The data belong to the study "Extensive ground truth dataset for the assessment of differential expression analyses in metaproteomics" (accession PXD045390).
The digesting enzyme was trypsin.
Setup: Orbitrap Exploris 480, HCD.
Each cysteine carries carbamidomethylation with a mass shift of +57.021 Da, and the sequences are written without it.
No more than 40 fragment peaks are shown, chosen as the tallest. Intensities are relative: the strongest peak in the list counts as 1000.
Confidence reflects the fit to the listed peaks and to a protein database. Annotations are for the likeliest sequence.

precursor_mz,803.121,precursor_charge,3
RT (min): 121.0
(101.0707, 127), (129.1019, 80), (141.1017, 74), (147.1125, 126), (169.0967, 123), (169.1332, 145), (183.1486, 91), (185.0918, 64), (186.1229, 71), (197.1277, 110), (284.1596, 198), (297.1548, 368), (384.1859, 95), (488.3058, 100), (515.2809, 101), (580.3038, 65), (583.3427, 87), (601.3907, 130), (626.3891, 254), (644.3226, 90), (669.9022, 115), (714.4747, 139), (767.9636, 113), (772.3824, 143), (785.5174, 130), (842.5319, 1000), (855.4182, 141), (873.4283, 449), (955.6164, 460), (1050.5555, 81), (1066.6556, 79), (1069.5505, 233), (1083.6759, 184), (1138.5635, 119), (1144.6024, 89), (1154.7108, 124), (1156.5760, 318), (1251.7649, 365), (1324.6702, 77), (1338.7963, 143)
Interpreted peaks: {"y1": 147.1125, "y4": 488.3058, "y5": 601.3907, "y6": 714.4747, "y7": 785.5174, "y8": 842.5319, "y9": 955.6164, "y10": 1083.6759, "y11": 1154.7108, "y12": 1251.7649, "y12(2+)": 626.3891, "y13": 1338.7963, "y13(2+)": 669.9022, "y15(2+)": 767.9636, "b5": 515.2809, "b6": 644.3226, "b7": 772.3824, "b8": 873.4283, "b10": 1069.5505, "b11": 1156.5760, "b13": 1324.6702, "y1-H2O": 129.1019, "y10-NH3": 1066.6556, "b4-H2O": 384.1859, "b8-H2O": 855.4182, "b11-H2O": 1138.5635, "internal-PA-CO": 141.1017, "internal-PA": 169.0967, "internal-PV-CO": 169.1332, "internal-SP": 185.0918, "internal-GK": 186.1229, "internal-PV": 197.1277, "internal-PVS": 284.1596, "internal-PAQ": 297.1548, "internal-PVSPAQ": 580.3038, "Imm-Q": 101.0707}
Likeliest peptide: TGKDIEQTPVSPAQLGAIIDLIK [99%]
Modified residues: none; Cleavages seen: 15 of 22; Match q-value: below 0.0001; Neutral mass: 2406.341 Da; Order not fixed by the main ion series: T1-I5, P9-V10, D20-I22